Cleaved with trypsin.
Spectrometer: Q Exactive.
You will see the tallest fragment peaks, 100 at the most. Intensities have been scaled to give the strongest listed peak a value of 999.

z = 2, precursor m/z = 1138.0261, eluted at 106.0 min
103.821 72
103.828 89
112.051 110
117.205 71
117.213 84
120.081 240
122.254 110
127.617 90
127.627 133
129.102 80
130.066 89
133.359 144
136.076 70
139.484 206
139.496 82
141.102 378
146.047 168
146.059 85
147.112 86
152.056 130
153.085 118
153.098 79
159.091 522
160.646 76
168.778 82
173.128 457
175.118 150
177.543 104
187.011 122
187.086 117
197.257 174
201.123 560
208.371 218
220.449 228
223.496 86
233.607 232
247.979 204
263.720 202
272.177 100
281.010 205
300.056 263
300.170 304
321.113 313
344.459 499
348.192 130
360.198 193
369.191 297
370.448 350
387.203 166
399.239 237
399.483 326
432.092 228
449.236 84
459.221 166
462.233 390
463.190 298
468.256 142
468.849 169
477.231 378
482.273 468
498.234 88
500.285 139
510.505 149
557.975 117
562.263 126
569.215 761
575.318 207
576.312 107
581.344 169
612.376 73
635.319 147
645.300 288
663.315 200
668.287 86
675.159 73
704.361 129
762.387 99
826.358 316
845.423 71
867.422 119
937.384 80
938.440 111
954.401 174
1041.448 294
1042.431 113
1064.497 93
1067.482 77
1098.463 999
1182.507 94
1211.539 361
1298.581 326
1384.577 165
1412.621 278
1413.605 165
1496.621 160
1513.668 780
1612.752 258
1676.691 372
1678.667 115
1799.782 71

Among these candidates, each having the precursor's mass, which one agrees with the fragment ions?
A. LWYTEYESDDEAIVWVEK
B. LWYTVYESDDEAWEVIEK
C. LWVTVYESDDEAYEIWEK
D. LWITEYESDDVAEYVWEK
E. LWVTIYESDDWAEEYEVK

C
b and y ions that find a matching peak: 2 for A, 2 for B, 10 for C, 3 for D and 5 for E.

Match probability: 0.99
Ions assigned: y1-H2O 129.10, Y immonium 136.08, y1 147.11, W immonium 159.09, a2 272.18, b2 300.17, b3 399.24, y3 462.23, b4-H2O 482.27, b4 500.29, y4 575.32, b5-H2O 581.34, y5 704.36, y6 867.42, y11 1384.58, y13 1676.69